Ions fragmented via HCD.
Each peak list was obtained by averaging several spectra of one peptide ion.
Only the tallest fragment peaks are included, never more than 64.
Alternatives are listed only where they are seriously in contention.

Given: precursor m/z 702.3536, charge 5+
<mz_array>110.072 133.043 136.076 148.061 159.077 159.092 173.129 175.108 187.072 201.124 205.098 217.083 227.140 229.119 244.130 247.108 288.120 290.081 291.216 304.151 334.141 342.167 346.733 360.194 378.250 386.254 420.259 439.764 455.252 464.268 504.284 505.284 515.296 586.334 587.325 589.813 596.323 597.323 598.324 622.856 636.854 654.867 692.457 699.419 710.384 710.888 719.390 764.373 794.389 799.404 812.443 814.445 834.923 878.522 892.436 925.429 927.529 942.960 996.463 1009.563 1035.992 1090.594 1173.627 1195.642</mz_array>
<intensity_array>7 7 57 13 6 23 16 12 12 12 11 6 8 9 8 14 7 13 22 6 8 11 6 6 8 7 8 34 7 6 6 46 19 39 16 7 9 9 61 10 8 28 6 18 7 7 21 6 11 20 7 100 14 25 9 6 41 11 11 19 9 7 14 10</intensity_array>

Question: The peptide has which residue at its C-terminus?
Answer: Lysine [K].

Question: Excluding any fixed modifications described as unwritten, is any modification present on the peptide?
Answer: Yes, this peptide has an iTRAQ 4-plex tag on the N-terminus, carbamidomethylation on C17, an iTRAQ 4-plex tag on K24 and an iTRAQ 4-plex tag on K26.

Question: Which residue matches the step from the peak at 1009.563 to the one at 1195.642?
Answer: The separation is 186.079, consistent with tryptophan (W) at residue mass 186.079.

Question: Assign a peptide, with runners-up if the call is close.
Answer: (itraq4)-LQEALDLYTVFGETDAC(cam)ELWMGEK(itraq4)EK(itraq4) (confidence 99%)

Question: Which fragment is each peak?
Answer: 133.043 [imm(C(cam))]; 136.076 [imm(Y)]; 159.077 [GE-CO internal]; 159.092 [imm(W)]; 173.129 [TV-CO internal]; 187.072 [GE internal]; 201.124 [TV internal]; 205.098 [FG internal]; 217.083 [TD internal]; 229.119 [LD internal]; 288.120 [GET internal]; 290.081 [C(cam)E internal]; 291.216 [y1]; 334.141 [FGE internal]; 346.733 [y3^2+]; 386.254 [b2]; 420.259 [y2]; 439.764 [y5^2+]; 505.284 [y6^2+]; 515.296 [b3]; 586.334 [b4]; 589.813 [y7-NH3^2+]; 598.324 [y7^2+]; 654.867 [y8^2+]; 692.457 [y3]; 699.419 [b5]; 710.384 [y9-H2O^2+]; 710.888 [y9-H2O^2+ 13C]; 719.390 [y9^2+]; 799.404 [y10^2+]; 814.445 [b6]; 834.923 [y11^2+]; 878.522 [y5]; 892.436 [y12^2+]; 927.529 [b7]; 942.960 [y13^2+]; 1009.563 [y6]; 1035.992 [y15^2+]; 1090.594 [b8]; 1173.627 [b9-H2O]; 1195.642 [y7]

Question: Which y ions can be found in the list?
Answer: y1, y2, y3, y5, y6, y7, y8, y9, y10, y11, y12, y13 and y15.

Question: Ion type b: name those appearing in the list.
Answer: b2, b3, b4, b5, b6, b7 and b8.

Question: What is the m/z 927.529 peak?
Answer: Identity of m/z 927.529: b7 - the first 7 residues (LQEALDL), charge 1+.